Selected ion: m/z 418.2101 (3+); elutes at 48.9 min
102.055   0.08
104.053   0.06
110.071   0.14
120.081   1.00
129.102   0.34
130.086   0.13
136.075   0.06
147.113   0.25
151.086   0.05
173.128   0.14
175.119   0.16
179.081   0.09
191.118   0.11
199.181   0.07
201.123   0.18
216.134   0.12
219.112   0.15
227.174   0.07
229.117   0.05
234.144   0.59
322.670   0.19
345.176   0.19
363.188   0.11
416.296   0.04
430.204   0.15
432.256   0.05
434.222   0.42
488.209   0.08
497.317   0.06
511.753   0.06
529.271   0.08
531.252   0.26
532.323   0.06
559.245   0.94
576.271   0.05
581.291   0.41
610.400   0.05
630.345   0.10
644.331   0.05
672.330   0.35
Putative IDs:
1) ASRDEIFAQ[Deamidated]SK	99%
Mods: deamidation on Q9; Chemical formula: C53H85N15O20; Precursor mass error: -0.8 ppm; Backbone bonds with an ion: 7 of 10; Protein's organism: Mus musculus; Measured neutral mass: 1251.608 Da
Peak labels:
  147.113 y1
  234.144 y2
  363.188 y3
  434.222 y4
  581.291 y5
  430.204 b4
  559.245 b5
  672.330 b6
  129.102 y1-H2O
  130.086 y1-NH3
  216.134 y2-H2O
  345.176 y3-H2O
  531.252 a5
  644.331 a6
  191.118 int(FA-CO)
  219.112 int(FA)
  488.209 int(SRDE)
  102.055 immonium E
  120.081 immonium F

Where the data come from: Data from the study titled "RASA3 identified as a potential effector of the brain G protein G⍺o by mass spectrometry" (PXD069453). Sample organism: Mus musculus. Experimental condition: material: whole brain lysate immunoprecipitate; treatment: anti-Gαo IP, GTPγS; dose: 100 µM nucleotide; extract: gel plug in-gel tryptic digest. The peptides result from digestion with trypsin. The experiment used Q Exactive Plus as its mass spectrometer.